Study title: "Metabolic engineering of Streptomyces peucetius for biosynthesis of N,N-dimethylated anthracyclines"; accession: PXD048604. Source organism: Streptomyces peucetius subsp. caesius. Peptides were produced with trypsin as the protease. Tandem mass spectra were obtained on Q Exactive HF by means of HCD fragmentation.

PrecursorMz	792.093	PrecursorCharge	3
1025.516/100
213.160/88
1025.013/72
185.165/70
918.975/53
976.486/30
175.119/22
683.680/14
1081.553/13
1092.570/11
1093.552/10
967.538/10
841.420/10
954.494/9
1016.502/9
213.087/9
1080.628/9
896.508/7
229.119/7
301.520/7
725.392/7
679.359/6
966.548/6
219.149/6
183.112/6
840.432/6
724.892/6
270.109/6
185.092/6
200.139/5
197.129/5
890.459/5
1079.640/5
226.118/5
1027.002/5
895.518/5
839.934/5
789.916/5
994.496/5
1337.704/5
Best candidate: VLLPDGTTETVRPYTAWWLR (confidence 90%)
Elemental formula: C111H168N28O30; Intensity explained: 79%; Observed mass: 2373.257 Da; Order taken from the database: V1-L2, T8-E9, T10-R12, P13-L19
What each peak is:
175.119 y1 +R
1092.570 y8
724.892 y11++ +TVR
839.934 y13++ +TE
890.459 y14++ +T
918.975 y15++ +G
976.486 y16++ +D
1025.013 y17++ +P
683.680 y17+++
1081.553 y18++ +L
213.160 b2 +VL
1016.502 y17-NH3++
185.165 a2
185.092 PD-CO internal
213.087 PD internal
270.109 PDG internal
725.392 y11++ 13C
840.432 y13++ 13C
1025.516 y17++ 13C